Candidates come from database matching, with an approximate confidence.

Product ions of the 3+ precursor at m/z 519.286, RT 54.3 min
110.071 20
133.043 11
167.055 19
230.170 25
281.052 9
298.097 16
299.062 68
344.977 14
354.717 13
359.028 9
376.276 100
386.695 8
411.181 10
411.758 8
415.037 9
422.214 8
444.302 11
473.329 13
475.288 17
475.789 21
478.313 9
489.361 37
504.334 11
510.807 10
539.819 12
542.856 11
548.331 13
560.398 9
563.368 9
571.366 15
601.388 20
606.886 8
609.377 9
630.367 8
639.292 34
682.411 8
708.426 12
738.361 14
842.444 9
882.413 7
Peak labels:
376.276: y1
489.361: y2
639.292: b5
230.170: intact tag
110.071: imm H
298.097: b2
738.361: b6
133.043: imm C(cam)
411.181: b3
560.398: y3
882.413: b8
Match: HC(cam)ILDVSGNAIK(tmt)
How sure: very strong
Share of listed intensity explained: 42%
Cleavages seen: 8 of 11
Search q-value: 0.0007
Neutral mass: 1554.836 Da

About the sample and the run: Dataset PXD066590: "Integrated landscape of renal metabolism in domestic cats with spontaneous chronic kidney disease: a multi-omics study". Taxon: Felis catus. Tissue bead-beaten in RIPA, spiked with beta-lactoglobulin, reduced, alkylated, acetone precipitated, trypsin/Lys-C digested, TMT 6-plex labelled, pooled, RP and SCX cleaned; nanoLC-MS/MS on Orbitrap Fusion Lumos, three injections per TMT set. The sample: material: kidney medulla. The proteins had been digested by trypsin. Instrument: Orbitrap Fusion Lumos.